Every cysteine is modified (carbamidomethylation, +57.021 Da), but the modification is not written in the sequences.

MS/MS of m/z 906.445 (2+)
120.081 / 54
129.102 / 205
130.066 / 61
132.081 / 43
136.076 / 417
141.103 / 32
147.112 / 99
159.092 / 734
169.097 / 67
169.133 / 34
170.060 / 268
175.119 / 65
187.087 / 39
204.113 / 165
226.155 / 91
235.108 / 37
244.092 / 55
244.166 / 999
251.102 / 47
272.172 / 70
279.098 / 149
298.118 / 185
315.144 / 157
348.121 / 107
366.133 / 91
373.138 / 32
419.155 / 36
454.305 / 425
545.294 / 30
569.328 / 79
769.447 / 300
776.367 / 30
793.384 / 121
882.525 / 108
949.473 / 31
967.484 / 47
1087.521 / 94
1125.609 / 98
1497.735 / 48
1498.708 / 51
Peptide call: WQNEENEISLDPIPK
How sure: 99%
Other possibilities: none found
Mods: none
Monoisotopic mass: 1810.8737 Da
Share of listed intensity explained: 62%
Bonds covered: 8 of 14
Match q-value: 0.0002
Neutral mass: 1810.875 Da
Order not fixed by the main ion series: W1-Q2, N3-E5, N6-E7, S9-L10, P12-I13
Peak assignments: 147.112 is y1; 244.166 is y2; 454.305 is y4; 569.328 is y5; 769.447 is y7; 882.525 is y8; 1125.609 is y10; 1497.735 is y13; 315.144 is b2; 129.102 is y1-H2O; 226.155 is y2-H2O; 298.118 is b2-NH3; 244.092 is int. NE; 159.092 is immonium W

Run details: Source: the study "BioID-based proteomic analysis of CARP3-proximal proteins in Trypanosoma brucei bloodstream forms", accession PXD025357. The specimen is from Trypanosoma brucei. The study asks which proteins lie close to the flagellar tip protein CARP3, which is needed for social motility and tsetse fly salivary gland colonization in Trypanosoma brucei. The sample: material: cells; time: bloodstream form. The proteins had been digested by trypsin. Instrument for these spectra: Q Exactive. The software merged each recognised isotope cluster into one peak at charge 1.